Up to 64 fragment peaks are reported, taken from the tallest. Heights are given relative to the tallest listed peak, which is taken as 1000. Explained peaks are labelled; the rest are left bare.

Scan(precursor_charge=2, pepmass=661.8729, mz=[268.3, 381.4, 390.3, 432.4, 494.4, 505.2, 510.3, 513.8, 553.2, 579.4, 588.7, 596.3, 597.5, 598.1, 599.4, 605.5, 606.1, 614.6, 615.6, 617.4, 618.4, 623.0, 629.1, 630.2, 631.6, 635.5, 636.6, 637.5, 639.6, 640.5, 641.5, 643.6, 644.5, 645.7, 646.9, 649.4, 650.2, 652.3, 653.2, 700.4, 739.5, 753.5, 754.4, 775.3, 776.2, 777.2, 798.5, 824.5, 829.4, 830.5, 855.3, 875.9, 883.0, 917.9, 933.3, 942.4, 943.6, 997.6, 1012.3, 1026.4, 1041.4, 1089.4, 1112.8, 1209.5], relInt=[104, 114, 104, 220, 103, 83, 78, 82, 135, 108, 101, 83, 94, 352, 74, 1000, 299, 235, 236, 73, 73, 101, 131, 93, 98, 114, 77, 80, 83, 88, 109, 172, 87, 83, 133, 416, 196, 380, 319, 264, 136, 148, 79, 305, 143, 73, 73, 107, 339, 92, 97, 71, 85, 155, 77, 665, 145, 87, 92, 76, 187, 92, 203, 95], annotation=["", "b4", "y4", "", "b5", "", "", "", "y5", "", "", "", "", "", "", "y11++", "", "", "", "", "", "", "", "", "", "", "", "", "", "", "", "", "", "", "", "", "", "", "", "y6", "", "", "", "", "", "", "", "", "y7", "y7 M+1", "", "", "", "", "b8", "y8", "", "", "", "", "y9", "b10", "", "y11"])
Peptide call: IPAVLEFYGVSK
P(correct): 99%
PTMs: none
Theoretical neutral mass: 1321.7282 Da
Error: +2.3 ppm

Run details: The study's record names Bathymodiolus thermophilus and Bathymodiolus azoricus. Sample conditions: material: gill tissue. The digesting enzyme was trypsin. Fragment m/z values are accurate only to about 0.5.